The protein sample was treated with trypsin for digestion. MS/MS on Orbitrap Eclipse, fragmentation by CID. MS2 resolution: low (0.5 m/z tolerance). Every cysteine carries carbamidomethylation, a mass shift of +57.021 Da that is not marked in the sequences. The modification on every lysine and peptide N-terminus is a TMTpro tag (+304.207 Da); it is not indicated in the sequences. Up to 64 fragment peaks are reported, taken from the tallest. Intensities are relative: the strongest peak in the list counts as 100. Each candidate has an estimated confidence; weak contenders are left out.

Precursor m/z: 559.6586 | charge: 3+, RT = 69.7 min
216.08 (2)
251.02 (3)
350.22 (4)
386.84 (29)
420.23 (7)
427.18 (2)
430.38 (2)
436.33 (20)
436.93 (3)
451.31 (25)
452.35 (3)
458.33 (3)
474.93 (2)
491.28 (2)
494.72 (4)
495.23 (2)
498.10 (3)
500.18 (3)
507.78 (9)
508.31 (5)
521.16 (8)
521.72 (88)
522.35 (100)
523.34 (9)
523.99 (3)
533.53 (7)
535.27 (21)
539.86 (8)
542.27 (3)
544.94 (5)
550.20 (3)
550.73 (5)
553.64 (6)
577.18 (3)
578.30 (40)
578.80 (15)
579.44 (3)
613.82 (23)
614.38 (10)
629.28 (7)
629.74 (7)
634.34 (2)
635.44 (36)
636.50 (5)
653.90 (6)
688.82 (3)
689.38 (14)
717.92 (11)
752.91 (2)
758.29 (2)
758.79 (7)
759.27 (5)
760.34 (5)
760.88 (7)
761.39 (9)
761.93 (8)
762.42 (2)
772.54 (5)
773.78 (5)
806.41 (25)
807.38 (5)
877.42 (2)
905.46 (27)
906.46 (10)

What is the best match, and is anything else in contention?
DWAEVHLAK (0.99)

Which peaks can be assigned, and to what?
[(386.84, "y4++"), (420.23, "b1"), (436.33, "y5++"), (451.31, "y1"), (452.35, "y1 13C"), (521.72, "b6++"), (522.35, "y2"), (523.34, "y2 13C"), (578.80, "b7++"), (613.82, "b8++"), (635.44, "y3"), (636.50, "y3 13C"), (772.54, "y4"), (806.41, "b4"), (807.38, "b4 13C"), (905.46, "b5"), (906.46, "b5 13C")]

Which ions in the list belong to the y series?
y1, y2, y3, y4 and y5.

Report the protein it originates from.
Transcriptional regulator (KY5_0332c, A0A291Q0U0), residues 111 to 119.

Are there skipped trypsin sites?
None were missed.

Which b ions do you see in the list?
b1, b4, b5, b6, b7 and b8.